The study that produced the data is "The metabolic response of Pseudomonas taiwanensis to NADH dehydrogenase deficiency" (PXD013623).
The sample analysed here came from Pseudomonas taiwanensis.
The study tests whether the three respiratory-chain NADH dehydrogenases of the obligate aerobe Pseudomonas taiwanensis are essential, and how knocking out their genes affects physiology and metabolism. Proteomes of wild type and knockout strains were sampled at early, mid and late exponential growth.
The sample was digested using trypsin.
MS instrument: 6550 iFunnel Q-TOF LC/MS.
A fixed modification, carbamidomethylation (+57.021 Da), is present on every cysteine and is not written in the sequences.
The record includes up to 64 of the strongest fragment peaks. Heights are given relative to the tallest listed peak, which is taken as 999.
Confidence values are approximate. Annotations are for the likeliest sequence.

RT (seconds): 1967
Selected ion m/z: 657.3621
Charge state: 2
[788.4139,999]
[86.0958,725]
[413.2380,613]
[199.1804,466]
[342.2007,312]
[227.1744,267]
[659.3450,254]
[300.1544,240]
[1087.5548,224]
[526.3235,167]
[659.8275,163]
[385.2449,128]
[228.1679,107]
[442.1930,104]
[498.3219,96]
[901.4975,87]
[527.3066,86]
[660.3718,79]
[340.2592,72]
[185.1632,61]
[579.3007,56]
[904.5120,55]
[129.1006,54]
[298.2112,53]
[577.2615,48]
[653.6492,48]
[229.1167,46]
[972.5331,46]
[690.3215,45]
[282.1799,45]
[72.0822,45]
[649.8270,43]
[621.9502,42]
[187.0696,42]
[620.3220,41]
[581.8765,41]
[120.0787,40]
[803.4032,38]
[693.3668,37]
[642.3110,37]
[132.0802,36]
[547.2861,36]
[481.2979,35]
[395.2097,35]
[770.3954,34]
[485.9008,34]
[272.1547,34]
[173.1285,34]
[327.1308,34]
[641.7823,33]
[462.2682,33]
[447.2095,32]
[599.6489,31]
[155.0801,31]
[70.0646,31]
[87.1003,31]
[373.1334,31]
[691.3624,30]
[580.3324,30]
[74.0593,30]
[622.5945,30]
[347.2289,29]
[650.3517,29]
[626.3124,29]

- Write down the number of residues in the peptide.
  Residues: 13.

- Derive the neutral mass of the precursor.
  From (m/z − 1.00728) × 2 we get 1312.710 Da.

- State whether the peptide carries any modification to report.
  No modifications to list.

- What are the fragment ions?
  347.23 y3 +ISK
620.32 y6 +SAD
691.36 y7 +A
788.41 y8 +P
901.50 y9 +L
972.53 y10 +A
1087.55 y11 +D
227.17 b2 +LI
342.20 b3 +D
413.24 b4 +A
526.32 b5 +L
129.10 y1-H2O
770.40 y8-H2O
199.18 a2
385.24 a4
187.07 int(DA)
229.12 int(ID)
282.18 int(ALP)
300.15 int(IDA)
442.19 int(PASAD)
70.06 P immonium
86.10 L/I immonium
87.10 L/I immonium isotope

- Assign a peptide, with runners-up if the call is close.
  LIDALPASADISK
Confidence: very strong

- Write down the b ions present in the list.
  b2, b3, b4 and b5.

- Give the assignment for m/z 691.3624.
  What appears at m/z 691.3624 is y7, namely the last 7 residues (ASADISK), charge 1+.